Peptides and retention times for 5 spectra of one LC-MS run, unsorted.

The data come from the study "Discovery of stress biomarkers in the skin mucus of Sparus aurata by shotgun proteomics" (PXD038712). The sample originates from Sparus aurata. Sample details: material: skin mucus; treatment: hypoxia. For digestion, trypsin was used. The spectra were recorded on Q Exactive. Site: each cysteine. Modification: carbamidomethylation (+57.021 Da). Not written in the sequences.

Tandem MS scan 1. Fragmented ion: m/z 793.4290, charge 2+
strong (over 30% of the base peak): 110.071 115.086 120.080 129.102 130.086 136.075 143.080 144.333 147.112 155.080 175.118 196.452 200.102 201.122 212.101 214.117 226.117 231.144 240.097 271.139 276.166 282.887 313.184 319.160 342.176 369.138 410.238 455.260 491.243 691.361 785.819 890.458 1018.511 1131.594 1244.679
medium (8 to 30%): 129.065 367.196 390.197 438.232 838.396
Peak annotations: 147.112 -> y1 +K, 319.160 -> y3 +N(+0.98)G, 390.197 -> y4 +A, 491.243 -> y5 +T, 691.361 -> y7 +SL, 890.458 -> y9 +AQ, 1018.511 -> y10 +Q, 1131.594 -> y11 +L, 1244.679 -> y12 +L, 143.080 -> b2 +AA, 214.117 -> b3 +A, 342.176 -> b4 +Q, 455.260 -> b5 +L, 129.102 -> y1-H2O, 130.086 -> y1-NH3, 438.232 -> b5-NH3, 115.086 -> a2, 200.102 -> AQ internal, 201.122 -> SL internal, 271.139 -> AAQ internal, 313.184 -> AQL internal
Sequences that fit: {"AAAQLLQAQSLTAN(+0.98)GK": "strong, 90%"}
Elution time: 75.5 minutes

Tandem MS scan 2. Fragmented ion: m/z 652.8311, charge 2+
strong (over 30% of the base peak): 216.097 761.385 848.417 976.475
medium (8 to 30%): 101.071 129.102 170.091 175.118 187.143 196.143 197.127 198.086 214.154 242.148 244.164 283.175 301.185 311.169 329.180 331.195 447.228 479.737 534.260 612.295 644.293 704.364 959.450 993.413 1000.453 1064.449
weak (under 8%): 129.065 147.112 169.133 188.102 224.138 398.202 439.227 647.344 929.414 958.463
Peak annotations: 175.118 -> y1 +R, 447.228 -> y4 +GSQ, 534.260 -> y5 +S, 647.344 -> y6 +L, 704.364 -> y7 +G, 761.385 -> y8 +G, 848.417 -> y9 +S, 976.475 -> y10 +Q, 216.097 -> b3 +GGT, 329.180 -> b4 +L, 958.463 -> y10-H2O, 959.450 -> y10-NH3, 479.737 -> y10-H2O 2+, 198.086 -> b3-H2O, 311.169 -> b4-H2O, 439.227 -> b5-H2O, 188.102 -> a3, 301.185 -> a4, 214.154 -> LQ-CO internal, 242.148 -> LQ internal, 101.071 -> Imm-Q
Sequences that fit: {"GGTLQSGGLSGSQR": "very strong, 99%"}
Elution time: 26.2 minutes

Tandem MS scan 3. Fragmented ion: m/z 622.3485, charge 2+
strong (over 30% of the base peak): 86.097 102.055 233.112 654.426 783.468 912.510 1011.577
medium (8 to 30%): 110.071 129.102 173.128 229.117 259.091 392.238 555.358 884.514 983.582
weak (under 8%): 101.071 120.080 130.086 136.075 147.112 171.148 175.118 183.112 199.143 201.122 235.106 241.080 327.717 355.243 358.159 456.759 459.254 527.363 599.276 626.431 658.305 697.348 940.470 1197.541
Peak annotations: 233.112 -> y2 +VD, 355.243 -> b3 +RVV, 555.358 -> b5 +TV, 654.426 -> b6 +V, 327.717 -> b6 2+, 783.468 -> b7 +E, 392.238 -> b7 2+, 912.510 -> b8 +E, 456.759 -> b8 2+, 1011.577 -> b9 +V, 527.363 -> a5, 626.431 -> a6, 884.514 -> a8, 983.582 -> a9, 171.148 -> VV-CO internal, 173.128 -> VT-CO internal, 183.112 -> VT-H2O internal, 199.143 -> VV internal, 201.122 -> VT internal, 229.117 -> VE internal, 241.080 -> EE-H2O internal, 259.091 -> EE internal, 358.159 -> VEE internal, 102.055 -> Imm-E
Sequences that fit: {"RVVTVVEEVVD": "very strong, 99%"}
Elution time: 99.6 minutes

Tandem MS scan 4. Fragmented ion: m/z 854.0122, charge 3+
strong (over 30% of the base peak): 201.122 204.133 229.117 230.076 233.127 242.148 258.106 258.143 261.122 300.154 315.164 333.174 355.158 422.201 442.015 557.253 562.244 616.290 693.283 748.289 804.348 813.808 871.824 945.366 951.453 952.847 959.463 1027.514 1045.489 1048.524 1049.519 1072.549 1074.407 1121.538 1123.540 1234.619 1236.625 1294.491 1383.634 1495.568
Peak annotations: 204.133 -> y2 +GK, 333.174 -> y3 +E, 562.244 -> y6 +GGD, 693.283 -> y7 +M, 945.366 -> y9 +DH, 1074.407 -> y10 +E, 1294.491 -> y12 +GY, 1495.568 -> y14 +SN, 748.289 -> y14 2+, 813.808 -> y15 2+ +M, 952.847 -> y17 2+ +YD, 300.154 -> b3 +ADL, 557.253 -> b5 +QE, 315.164 -> y3-H2O, 230.076 -> GGD internal
Sequences that fit: {"ADLQEVYDMSNGYEDHMGGDEGK": "very strong, 99%"}
Elution time: 99.3 minutes

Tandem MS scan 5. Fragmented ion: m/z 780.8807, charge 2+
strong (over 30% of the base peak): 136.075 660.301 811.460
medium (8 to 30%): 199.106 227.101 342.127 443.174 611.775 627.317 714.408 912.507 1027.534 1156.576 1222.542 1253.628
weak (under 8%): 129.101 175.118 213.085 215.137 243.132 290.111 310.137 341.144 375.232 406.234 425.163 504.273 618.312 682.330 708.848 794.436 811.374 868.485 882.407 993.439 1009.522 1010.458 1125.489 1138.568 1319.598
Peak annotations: 175.118 -> y1 +R, 375.232 -> y3 +TV, 504.273 -> y4 +E, 714.408 -> y6 +PI, 811.460 -> y7 +P, 406.234 -> y7 2+, 912.507 -> y8 +T, 1027.534 -> y9 +D, 1156.576 -> y10 +E, 1253.628 -> y11 +P, 627.317 -> y11 2+, 708.848 -> y12 2+ +Y, 794.436 -> y7-NH3, 1009.522 -> y9-H2O, 1138.568 -> y10-H2O, 618.312 -> y11-H2O 2+, 290.111 -> b3-H2O, 199.106 -> TP internal, 215.137 -> IE-CO internal, 227.101 -> PE internal, 243.132 -> IE internal, 342.127 -> PED internal, 443.174 -> PEDT internal, 136.075 -> Imm-Y
Sequences that fit: {"GSYPEDTPPIETVR": "very strong, 99%"}
Elution time: 65.7 minutes